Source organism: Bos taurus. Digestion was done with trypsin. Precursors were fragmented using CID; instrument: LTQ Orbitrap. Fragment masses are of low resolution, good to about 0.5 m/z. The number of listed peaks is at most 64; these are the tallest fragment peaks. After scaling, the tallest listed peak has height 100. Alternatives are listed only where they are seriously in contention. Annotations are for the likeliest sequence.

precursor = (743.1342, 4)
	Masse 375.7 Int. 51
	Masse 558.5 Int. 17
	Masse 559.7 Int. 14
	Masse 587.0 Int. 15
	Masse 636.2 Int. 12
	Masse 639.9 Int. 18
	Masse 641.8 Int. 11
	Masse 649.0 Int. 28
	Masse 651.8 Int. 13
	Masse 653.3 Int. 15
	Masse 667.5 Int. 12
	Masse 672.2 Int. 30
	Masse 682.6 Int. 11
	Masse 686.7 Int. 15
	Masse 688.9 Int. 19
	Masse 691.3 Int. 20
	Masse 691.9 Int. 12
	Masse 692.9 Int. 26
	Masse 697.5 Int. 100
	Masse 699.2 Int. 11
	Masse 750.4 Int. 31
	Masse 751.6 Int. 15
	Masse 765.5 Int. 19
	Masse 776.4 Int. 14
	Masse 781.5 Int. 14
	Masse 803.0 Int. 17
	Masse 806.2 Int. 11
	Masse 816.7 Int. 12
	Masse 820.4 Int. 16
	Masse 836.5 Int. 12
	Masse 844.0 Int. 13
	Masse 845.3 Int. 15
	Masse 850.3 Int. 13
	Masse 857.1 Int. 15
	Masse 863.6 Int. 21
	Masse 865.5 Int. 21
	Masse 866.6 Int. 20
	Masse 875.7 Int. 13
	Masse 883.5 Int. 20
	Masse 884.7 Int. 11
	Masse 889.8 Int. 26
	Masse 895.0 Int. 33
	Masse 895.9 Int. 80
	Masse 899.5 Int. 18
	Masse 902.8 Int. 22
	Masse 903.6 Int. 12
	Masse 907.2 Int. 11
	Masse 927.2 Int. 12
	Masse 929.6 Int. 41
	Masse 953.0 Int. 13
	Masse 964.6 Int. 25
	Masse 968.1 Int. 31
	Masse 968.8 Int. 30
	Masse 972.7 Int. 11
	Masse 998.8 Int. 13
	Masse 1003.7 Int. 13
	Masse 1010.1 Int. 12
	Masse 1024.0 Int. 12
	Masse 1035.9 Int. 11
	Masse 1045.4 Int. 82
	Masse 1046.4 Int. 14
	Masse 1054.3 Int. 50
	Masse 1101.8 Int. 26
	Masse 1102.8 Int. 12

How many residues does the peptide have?
Number of residues: 26.

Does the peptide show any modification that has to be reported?
No modifications to list.

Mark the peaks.
y5 653.3, y6 +P 750.4, y6 2+ 375.7, y7 +L 863.6, y8 +T 964.6, y23 3+ 895.9, y24 3+ +T 929.6, b8 883.5, b14 2+ 816.7, b17 2+ +VGF 968.1, b18 2+ +A 1003.7, b19 2+ +T 1054.3, b8-H2O 865.5

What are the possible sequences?
LATPEDKQDVDKQYVGFATLPNQVHR [secure]